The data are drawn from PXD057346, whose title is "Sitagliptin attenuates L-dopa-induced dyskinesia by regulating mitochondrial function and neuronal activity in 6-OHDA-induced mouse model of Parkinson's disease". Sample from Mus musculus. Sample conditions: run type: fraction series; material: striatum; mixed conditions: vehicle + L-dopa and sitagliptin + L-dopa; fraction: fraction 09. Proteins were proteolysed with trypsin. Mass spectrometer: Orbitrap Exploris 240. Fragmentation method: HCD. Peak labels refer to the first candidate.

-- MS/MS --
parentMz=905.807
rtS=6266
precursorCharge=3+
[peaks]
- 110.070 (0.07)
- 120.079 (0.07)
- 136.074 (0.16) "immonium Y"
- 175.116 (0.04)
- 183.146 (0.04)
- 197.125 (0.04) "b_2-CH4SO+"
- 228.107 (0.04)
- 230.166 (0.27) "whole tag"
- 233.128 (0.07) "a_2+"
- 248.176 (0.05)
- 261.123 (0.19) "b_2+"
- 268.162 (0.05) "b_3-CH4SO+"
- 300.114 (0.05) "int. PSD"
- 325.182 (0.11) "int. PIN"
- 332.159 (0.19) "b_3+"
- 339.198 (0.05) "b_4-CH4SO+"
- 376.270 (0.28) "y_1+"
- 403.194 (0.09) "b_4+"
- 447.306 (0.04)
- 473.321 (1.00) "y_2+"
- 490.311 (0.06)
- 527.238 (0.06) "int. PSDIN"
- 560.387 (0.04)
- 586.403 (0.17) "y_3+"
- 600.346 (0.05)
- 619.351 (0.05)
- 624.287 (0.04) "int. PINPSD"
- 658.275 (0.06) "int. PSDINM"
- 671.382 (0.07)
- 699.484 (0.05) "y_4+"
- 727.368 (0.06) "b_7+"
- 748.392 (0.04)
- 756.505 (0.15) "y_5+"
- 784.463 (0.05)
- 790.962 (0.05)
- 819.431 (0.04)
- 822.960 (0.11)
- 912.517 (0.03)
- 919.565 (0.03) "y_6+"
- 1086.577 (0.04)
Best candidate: M[Oxidation]LAAPINPSDINMIQGNYGLLPK[TMT6plex], fairly confident, 90%
Mods: oxidation on M1 and a TMT 6/10/11-plex tag on K23
Monoisotopic mass: 2714.4338 Da
Share of listed intensity explained: 76%
Bonds covered: 10 of 22
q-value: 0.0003
Source protein: Enoyl-[acyl-carrier-protein] reductase, mitochondrial (Mecr, Q9DCS3)
Location: 77-99
Organism: Mus musculus
Precursor neutral mass: 2714.399 Da
Residues the ladder does not order: M1-L2, P5-N7, P8-N17